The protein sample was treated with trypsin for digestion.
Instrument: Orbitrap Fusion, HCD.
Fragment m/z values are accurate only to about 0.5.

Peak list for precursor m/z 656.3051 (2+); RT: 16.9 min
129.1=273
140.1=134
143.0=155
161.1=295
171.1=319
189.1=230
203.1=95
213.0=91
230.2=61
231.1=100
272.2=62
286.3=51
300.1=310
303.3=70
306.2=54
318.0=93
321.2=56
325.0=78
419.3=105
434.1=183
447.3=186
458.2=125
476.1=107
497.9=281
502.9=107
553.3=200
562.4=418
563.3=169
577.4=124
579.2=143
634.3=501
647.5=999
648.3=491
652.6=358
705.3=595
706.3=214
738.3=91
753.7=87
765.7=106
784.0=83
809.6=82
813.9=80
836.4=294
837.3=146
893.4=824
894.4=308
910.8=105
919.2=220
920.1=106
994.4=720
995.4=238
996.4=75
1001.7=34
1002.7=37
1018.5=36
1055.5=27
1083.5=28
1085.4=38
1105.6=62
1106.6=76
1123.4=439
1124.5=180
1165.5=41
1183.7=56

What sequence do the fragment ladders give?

Precursor (2+) at m/z 656.3051: neutral mass 1310.596 Da.

y series read C-terminus first; origin at water plus a proton (19.018):
y2 303.3: +284.3 = maybe F + H, or H + M(+15.99), or K/Q + R; order not shown
y3 434.1: +130.8 = M
y4 563.3: +129.2 = E
y5 634.3: +71.0 = A
y6 705.3: +71.0 = A
y7 836.4: +131.1 = M
y8 893.4: +57.0 = G
y9 994.4: +101.0 = T
y10 1123.4: +129.0 = E
From the last y ion to the whole peptide (MH+): 188.2 = maybe G + M, or S + T; order not shown

b ions in order from the N-terminus, measured from a proton (1.007):
b2 189.1: +188.1 = maybe G + M, or S + T; order not shown
b3 318.0: +128.9 = E
b5 476.1: +158.1 = maybe A + S, or G + T; order not shown
b ion 1165.5: +689.4 = a gap of unknown composition
Last b ion to MH+ minus water: 128.1 = K/Q

Across the two ladders, b 1165.5 to the complement of y 303.3: 156.2 = R

Partial sequence: [gap 188.1]ETGMAAEMR(K/Q).

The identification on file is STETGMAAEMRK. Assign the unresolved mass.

Gap 188.1 -> ST (188.080)
The whole peptide comes to 1310.596 Da, against 1310.596 measured.

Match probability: 99%
Fragment ions: [(647.5, "prec-H2O²⁺"), (893.4, "y_8"), (994.4, "y_9"), (705.3, "y_6"), (634.3, "y_5"), (1123.4, "y_10"), (562.4, "y_10²⁺"), (171.1, "b_2-H2O"), (300.1, "b_3-H2O"), (894.4, "y_8 isotope"), (161.1, "a_2"), (836.4, "y_7"), (497.9, "y_9²⁺"), (129.1, "y_1-H2O"), (995.4, "y_9 isotope"), (189.1, "b_2"), (706.3, "y_6 isotope"), (553.3, "y_10-H2O²⁺"), (447.3, "y_8²⁺"), (434.1, "y_3"), (1124.5, "y_10 isotope"), (563.3, "y_4"), (837.3, "y_7 isotope"), (579.2, "a_6"), (458.2, "b_5-H2O"), (476.1, "b_5"), (318.0, "b_3"), (1106.6, "y_10-NH3"), (303.3, "y_2"), (1105.6, "y_10-H2O"), (286.3, "y_2-NH3"), (1165.5, "b_11")]